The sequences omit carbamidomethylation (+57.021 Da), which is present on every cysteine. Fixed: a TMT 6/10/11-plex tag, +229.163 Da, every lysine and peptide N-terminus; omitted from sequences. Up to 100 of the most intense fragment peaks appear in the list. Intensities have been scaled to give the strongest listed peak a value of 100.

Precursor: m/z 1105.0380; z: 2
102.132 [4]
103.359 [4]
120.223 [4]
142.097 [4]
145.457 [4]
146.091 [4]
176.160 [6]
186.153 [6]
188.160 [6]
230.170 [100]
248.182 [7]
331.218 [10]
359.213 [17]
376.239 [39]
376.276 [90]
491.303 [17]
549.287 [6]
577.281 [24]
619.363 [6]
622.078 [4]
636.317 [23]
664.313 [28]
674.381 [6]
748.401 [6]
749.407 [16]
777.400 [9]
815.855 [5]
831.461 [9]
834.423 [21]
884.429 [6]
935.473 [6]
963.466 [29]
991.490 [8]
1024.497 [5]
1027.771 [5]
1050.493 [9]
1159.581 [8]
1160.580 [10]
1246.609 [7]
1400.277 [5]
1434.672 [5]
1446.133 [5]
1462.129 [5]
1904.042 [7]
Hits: {"EW(+31.99)SLGESPAGGEEQDK": 0.90}
PTMs: dioxidation on W2 | Molecular formula: C88[13C]8H147N21[15N]2O36 | Calculated monoisotopic mass: 2208.0588 Da | Error: +1.2 ppm | Matched intensity: 74% | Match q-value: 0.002 | Organism: Mus musculus | Measured neutral mass: 2208.061 Da | Stretches of unproven order: P8-A9, G10-E12
Assigned peaks: 230.170 intact tag, 376.276 y1, 963.466 b6, 664.313 b3, 577.281 b2, 636.317 a3, 834.423 b5, 491.303 y2, 359.213 b1, 749.407 a4, 331.218 a1, 1160.580 y9 M+1, 777.400 b4, 1050.493 b7, 1159.581 y9, 991.490 y7, 1246.609 y10, 549.287 a2, 935.473 a6, 619.363 y3, 748.401 y4

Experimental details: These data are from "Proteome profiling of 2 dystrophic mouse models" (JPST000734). Species sampled: Mus musculus. Sample details: strain: C57BL/6 background; material: tibialis anterior muscle; health: mixed: healthy and Duchenne muscular dystrophy models; multiplexed genotypes: wild type, mdx, mdx52 (3 mice each); fraction: IEF fraction 13. The protease used was trypsin. Acquisition: HCD on Q Exactive.